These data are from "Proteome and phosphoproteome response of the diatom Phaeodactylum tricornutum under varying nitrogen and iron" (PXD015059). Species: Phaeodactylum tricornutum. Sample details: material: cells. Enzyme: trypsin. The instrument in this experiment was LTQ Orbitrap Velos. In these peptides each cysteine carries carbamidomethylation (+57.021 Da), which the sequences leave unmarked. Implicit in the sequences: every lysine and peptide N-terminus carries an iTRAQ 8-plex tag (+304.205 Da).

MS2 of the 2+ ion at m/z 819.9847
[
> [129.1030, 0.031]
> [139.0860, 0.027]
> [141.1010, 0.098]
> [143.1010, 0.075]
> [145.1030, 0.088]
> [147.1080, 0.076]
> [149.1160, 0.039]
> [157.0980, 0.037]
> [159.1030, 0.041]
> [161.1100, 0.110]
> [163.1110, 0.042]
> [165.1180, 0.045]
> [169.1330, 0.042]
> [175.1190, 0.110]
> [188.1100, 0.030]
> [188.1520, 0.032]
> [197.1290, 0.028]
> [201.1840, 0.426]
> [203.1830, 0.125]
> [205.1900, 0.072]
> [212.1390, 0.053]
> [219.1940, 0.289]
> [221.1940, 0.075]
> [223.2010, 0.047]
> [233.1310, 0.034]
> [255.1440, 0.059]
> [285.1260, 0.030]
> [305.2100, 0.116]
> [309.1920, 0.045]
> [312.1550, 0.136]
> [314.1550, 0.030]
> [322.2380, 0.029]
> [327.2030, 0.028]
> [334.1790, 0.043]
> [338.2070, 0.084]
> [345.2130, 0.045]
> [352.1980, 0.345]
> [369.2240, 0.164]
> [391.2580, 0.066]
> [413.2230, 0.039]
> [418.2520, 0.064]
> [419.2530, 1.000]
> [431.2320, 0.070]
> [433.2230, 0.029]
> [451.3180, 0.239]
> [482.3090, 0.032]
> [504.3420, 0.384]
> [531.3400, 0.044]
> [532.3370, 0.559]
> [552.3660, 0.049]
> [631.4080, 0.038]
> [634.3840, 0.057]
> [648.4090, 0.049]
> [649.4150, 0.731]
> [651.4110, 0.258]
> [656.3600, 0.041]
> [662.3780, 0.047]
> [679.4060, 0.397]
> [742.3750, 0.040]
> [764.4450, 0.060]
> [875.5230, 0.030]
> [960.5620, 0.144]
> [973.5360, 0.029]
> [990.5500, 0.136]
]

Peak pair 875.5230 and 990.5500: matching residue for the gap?
Spacing 115.0270 -> aspartate (D), residue mass 115.0269.

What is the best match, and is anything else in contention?
NLFPVDPTK (prob. 99%)

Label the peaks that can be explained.
451.3180	y1 +K
552.3660	y2 +T
649.4150	y3 +P
764.4450	y4 +D
960.5620	y6 +PV
419.2530	b1 +N
532.3370	b2 +L
679.4060	b3 +F
875.5230	b5 +PV
990.5500	b6 +D
631.4080	y3-H2O
662.3780	b3-NH3
391.2580	a1
504.3420	a2
651.4110	a3
169.1330	internal PV-CO
197.1290	internal PV
312.1550	internal PVD
305.2100	tag ion

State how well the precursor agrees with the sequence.
The calculated m/z is 819.9874, so the error is -3.3 ppm.